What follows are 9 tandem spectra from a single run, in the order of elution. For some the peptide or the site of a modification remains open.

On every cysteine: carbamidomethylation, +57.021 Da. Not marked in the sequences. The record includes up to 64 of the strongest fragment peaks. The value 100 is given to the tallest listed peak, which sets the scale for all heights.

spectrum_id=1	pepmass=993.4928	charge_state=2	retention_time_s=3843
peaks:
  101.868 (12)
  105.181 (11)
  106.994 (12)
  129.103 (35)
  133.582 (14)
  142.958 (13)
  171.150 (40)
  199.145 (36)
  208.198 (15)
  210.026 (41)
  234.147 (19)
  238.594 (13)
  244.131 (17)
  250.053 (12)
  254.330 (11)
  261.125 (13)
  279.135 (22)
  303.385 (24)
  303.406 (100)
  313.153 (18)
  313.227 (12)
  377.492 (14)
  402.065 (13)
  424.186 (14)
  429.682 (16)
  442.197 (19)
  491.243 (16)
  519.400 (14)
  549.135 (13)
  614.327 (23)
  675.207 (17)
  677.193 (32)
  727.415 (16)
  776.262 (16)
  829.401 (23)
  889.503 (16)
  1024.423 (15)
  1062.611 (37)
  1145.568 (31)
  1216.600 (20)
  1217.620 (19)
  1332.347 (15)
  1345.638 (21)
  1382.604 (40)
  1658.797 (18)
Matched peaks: y1-H2O (129.103); a2 (171.150); b2 (199.145); y2 (234.147); internal PNT (313.153); internal EPNT (442.197); y5 (614.327); y6 (727.415); y15(2+) (829.401); y10 (1145.568); y11 (1216.600); y12 (1345.638)
ID: VVEPNTEATGMELHKDSK via the M+1 peak
Certainty: 0.90
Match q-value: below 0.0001

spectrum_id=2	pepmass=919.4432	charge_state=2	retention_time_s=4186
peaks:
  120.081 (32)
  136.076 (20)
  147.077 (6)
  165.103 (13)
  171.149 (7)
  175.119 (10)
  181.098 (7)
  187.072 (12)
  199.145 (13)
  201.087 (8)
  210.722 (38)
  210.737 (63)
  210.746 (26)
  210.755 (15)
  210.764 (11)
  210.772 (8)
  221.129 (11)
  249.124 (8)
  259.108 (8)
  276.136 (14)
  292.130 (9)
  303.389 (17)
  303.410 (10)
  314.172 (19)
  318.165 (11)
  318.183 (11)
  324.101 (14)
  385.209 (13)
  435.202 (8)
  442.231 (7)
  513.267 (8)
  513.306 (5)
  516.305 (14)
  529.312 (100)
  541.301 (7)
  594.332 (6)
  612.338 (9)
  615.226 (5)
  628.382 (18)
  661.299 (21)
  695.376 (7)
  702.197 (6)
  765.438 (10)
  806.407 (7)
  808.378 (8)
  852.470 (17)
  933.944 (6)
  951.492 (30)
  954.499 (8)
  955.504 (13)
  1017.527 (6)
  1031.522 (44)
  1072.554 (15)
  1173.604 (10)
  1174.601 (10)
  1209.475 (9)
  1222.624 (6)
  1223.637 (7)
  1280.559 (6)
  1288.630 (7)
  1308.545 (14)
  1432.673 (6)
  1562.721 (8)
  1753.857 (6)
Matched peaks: immonium F (120.081); immonium Y (136.076); y1 (175.119); b2-NH3 (259.108); b2 (276.136); y5 (529.312); y6 (628.382); y7 (765.438); y8 (852.470); y10 (1072.554); y11 (1173.604); y11 M+1 (1174.601); b11 (1209.475); a12 (1280.559); y12 (1288.630); b12 (1308.545); y14 (1432.673)
ID: FQEGSDTGYSHVPGTVR via the M+1 peak
Certainty: 0.90
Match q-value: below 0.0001

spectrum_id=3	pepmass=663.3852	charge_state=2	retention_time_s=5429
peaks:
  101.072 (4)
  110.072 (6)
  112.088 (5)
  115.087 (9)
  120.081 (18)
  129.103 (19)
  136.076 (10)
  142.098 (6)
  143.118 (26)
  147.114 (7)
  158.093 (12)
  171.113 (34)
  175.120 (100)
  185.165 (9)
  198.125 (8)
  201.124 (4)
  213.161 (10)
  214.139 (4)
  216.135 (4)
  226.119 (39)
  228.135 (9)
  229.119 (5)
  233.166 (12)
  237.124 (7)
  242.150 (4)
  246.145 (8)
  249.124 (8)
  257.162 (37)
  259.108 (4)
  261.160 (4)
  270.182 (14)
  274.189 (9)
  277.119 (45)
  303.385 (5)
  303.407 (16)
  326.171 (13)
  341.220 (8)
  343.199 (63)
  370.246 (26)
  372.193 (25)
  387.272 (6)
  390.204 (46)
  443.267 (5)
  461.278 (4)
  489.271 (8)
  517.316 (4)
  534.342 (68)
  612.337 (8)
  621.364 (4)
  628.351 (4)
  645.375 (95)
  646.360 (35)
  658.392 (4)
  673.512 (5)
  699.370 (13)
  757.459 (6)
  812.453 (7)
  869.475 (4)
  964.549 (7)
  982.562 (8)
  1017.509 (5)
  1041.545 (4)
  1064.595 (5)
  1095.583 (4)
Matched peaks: immonium Q (101.072); a2 (143.118); b2 (171.113); y2-H2O (228.135); y2-NH3 (229.119); y2 (246.145); y3-NH3 (326.171); y3 (343.199); b9 (869.475); b10-H2O (964.549); b10 (982.562)
ID: AVLSKGPESIPQV via the M+1 peak
Certainty: 0.80

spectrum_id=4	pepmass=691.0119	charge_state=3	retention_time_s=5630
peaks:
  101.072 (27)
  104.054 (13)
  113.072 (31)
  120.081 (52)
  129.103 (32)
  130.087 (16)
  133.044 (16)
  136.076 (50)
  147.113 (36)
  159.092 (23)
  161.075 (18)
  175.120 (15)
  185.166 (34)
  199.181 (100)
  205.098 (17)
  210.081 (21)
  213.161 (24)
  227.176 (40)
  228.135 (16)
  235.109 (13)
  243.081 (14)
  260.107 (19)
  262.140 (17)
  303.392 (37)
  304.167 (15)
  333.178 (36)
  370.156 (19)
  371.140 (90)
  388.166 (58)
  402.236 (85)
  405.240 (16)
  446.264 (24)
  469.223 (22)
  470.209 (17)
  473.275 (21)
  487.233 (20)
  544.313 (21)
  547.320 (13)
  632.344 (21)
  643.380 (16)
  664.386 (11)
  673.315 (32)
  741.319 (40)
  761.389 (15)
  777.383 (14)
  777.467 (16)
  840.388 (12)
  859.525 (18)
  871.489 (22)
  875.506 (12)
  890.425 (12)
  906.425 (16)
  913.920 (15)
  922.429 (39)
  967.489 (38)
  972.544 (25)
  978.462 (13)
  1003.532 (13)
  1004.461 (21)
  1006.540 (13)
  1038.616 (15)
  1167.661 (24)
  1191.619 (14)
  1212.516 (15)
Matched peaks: y1-H2O (129.103); y1-NH3 (130.087); y1 (147.113); immonium W (159.092); a2 (199.181); b2 (227.176); y2 (262.140); y3 (333.178); y4 (446.264); y5 (632.344); internal PRENED (741.319); y6 (761.389); y7 (890.425); y15-NH3(2+) (913.920); y15(2+) (922.429); b8 (967.489)
ID: ILPRENEDVNEEWLADK via the M+1 peak
Certainty: 0.99
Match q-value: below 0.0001

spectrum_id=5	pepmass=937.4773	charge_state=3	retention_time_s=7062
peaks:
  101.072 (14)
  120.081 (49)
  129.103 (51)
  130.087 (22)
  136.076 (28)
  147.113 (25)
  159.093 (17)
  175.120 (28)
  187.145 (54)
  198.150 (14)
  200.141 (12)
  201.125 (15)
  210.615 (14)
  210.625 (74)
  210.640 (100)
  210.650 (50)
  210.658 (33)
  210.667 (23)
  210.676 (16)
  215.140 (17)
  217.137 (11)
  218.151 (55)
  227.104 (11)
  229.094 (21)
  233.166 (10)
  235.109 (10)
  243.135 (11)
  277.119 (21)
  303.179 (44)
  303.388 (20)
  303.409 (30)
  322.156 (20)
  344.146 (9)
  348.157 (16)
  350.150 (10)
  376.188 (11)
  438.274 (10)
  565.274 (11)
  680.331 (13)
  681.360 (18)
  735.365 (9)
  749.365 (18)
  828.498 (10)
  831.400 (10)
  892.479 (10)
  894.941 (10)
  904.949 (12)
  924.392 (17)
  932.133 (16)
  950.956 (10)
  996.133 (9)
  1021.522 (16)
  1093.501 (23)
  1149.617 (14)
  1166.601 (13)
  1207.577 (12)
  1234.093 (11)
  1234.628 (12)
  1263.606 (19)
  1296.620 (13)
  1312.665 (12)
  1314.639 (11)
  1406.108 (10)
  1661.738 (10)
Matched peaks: immonium F (120.081); y1-H2O (129.103); y1-NH3 (130.087); immonium Y (136.076); y1 (147.113); immonium W (159.093); y2-H2O (200.141); y2-NH3 (201.125); y2 (218.151); a2 (322.156); internal FEA (348.157); b2 (350.150); y6 (680.331); b12(2+) (749.365); y8 (892.479); b14(2+) (894.941); b15-NH3(2+) (950.956); y9 (1021.522); b8 (1093.501); y10 (1149.617); b10 (1263.606); b21(2+) (1296.620)
ID: WYETVREELGPHYKEVLGEFEAK via the M+1 peak
Certainty: 0.90
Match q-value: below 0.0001

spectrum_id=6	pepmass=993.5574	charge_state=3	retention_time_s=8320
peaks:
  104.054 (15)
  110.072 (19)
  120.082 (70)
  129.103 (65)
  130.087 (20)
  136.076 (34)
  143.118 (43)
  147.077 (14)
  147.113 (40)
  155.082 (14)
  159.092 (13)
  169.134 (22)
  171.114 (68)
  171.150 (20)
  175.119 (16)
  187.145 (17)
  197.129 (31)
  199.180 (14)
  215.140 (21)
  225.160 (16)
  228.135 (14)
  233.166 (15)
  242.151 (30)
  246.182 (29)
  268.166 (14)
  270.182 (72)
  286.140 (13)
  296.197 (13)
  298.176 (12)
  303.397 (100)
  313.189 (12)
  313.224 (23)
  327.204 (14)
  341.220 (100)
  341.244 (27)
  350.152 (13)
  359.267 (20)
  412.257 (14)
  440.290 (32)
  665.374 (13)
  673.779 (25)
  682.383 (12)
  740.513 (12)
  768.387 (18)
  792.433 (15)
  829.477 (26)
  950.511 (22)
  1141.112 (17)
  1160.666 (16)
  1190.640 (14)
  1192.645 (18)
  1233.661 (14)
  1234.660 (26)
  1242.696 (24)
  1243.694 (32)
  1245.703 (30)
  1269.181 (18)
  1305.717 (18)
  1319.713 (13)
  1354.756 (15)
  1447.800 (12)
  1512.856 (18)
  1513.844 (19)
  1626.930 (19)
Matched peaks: immonium H (110.072); immonium F (120.082); y1-H2O (129.103); y1-NH3 (130.087); a2 (143.118); y1 (147.113); b2 (171.114); internal VAG (228.135); internal AVA (242.151); b3 (270.182); internal QAL (313.189); a4 (313.224); b4 (341.220); b5 (440.290); y8 (829.477); y23(2+) (1141.112); y11 (1160.666); y25(2+) (1233.661); y26(2+) (1269.181)
ID: AVVAVAGQGAAASNHKEALAFAILEQALGAK via the M+2 peak
Certainty: 0.90
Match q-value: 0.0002

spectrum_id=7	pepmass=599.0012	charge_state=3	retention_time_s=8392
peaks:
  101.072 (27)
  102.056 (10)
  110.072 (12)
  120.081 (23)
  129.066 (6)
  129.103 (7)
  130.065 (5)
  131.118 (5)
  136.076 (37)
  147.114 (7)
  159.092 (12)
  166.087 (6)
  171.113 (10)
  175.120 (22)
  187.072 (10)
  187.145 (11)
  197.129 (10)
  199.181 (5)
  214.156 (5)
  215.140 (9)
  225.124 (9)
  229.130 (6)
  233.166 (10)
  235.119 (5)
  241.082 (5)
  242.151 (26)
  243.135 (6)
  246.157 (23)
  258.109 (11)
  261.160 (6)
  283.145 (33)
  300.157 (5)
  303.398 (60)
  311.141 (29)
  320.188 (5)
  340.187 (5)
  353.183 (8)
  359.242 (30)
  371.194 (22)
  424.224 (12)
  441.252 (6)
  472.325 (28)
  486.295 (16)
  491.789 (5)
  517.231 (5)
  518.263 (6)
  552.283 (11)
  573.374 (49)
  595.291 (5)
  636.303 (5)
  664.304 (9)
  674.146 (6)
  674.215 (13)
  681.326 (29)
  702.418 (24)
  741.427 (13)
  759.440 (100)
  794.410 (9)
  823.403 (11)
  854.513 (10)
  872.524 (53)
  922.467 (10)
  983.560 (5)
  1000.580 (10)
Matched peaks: immonium Q (101.072); immonium E (102.056); immonium F (120.081); immonium Y (136.076); internal LG (171.113); y1 (175.120); internal GE (187.072); internal TL-CO (187.145); internal TL-H2O (197.129); internal LQ-CO (214.156); internal TL (215.140); internal EI-H2O (225.124); y2-NH3 (229.130); internal FL-CO (233.166); internal LQ (242.151); internal EI (243.135); y2 (246.157); internal QE (258.109); internal FL (261.160); a2 (283.145); internal LGE (300.157); b2 (311.141); internal LQE-H2O (353.183); y3 (359.242); internal LQE (371.194); b3 (424.224); y4 (472.325); y9-H2O(2+) (491.789); internal FLQE (518.263); b4 (552.283); y5 (573.374); b5-NH3 (664.304); b5 (681.326); y6 (702.418); y7-H2O (741.427); y7 (759.440); b6 (794.410); y8-H2O (854.513); y8 (872.524); b7 (922.467); y9-NH3 (983.560); y9 (1000.580)
ID: YFLQEIQLGETLIAR via the M+1 peak
Certainty: 0.99
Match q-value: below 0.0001

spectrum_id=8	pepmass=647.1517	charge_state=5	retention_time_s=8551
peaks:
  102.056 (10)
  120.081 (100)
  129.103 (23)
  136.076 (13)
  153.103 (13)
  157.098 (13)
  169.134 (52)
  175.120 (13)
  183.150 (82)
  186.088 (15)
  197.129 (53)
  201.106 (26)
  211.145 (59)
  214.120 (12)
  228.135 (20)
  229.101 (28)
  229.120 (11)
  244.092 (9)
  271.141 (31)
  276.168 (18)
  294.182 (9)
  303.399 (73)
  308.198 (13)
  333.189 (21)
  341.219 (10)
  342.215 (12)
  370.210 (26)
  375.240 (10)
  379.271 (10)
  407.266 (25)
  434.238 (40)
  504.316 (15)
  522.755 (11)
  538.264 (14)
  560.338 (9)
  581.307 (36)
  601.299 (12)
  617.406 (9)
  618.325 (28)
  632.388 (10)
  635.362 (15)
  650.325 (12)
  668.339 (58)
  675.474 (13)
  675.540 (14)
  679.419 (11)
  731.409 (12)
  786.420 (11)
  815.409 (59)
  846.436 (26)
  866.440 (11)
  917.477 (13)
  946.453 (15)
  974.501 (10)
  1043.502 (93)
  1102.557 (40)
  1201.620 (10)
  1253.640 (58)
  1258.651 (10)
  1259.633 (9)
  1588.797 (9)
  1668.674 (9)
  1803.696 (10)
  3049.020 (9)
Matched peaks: immonium E (102.056); immonium F (120.081); internal VG-CO (129.103); internal VG (157.098); internal VP-CO (169.134); y1 (175.120); internal PI-CO (183.150); internal GQ (186.088); internal VP (197.129); internal PM-CO (201.106); internal PI (211.145); internal VN (214.120); internal QV (228.135); internal PM (229.101); internal ID (229.120); internal NE (244.092); internal GVN (271.141); b2 (276.168); internal PVP (294.182); internal PIP (308.198); y3 (333.189); internal VGVN (370.210); b3 (375.240); internal VPIP (407.266); y4 (434.238); y5 (581.307); b5-NH3 (601.299); internal PIPVPL (617.406); b5 (618.325); internal PVPLPM (635.362); y6-H2O (650.325); y6 (668.339); b6 (731.409); y7 (815.409); b7 (846.436); b8 (917.477); y8 (946.453); b9 (974.501); y9 (1043.502); b10 (1102.557); b11 (1201.620); y11 (1253.640); b12 (1258.651)
ID: KFVNEIDAGQVGVNVPIPVPLPMFSFTGTR via the M+2 peak
Certainty: 0.95
Other candidates: KFVNEIDAGQVGVN(+0.98)VPIPVPLPMFSFTGTR via the M+1 peak (0.05)
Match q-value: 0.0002

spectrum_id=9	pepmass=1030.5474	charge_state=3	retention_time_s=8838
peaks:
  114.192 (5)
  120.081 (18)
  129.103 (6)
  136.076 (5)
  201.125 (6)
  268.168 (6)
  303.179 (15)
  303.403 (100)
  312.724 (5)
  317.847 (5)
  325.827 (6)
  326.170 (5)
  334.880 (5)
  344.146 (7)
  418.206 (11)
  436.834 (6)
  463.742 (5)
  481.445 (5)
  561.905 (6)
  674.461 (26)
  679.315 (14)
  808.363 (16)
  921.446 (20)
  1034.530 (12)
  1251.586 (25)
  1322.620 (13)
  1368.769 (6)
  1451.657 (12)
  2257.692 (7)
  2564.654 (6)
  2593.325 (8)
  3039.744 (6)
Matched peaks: immonium F (120.081); internal LS (201.125); y2 (303.179); internal VDE (344.146); y3 (418.206); y5 (679.315); y6 (808.363); y7 (921.446); y8 (1034.530); y10 (1251.586); y11 (1322.620); b13 (1368.769); y12 (1451.657)
ID: LNKVLSVDEVTGIAVVEAGCILENFDQR via the M+1 peak
Certainty: 0.90
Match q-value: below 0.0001

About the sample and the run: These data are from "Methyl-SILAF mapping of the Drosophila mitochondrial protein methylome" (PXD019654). The sample analysed here came from Drosophila melanogaster. The proteins had been digested by trypsin. Fragmented using HCD.